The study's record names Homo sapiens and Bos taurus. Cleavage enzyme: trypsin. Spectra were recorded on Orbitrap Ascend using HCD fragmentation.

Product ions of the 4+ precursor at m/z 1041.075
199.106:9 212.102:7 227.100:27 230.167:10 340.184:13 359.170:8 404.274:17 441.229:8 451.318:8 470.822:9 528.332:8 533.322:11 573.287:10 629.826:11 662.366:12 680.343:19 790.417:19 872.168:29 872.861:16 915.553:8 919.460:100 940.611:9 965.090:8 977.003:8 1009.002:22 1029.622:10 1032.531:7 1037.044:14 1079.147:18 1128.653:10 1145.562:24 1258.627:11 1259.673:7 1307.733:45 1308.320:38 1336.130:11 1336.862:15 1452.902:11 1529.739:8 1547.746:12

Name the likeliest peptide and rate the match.
[+304.2071]-VEEQEPELTSTPNFVVEVIK[+304.2071]NDDGK[+304.2071]K[+304.2071], probability 99%

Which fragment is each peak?
ion	m/z
y1	451.318
y3++	470.822
y4++	528.332
y8++	915.553
y9++	965.090
y10++	1029.622
y11++	1079.147
y15+++	872.168
b1	404.274
b2	533.322
b3	662.366
b4	790.417
b5	919.460
b7	1145.562
b8	1258.627
b11	1547.746
b11-H2O	1529.739
TP internal	199.106
PN internal	212.102
EP internal	227.100
PEL internal	340.184
PNF internal	359.170
PELT internal	441.229

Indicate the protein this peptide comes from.
Complement component 1 Q subcomponent-binding protein, mitochondrial (C1QBP, Q07021, Homo sapiens), residues 155 to 180.

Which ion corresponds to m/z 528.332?
m/z 528.332 corresponds to y4++, i.e. the last 4 residues (DGKK), charge 2+.

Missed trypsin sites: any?
2 found, after K20 and K25.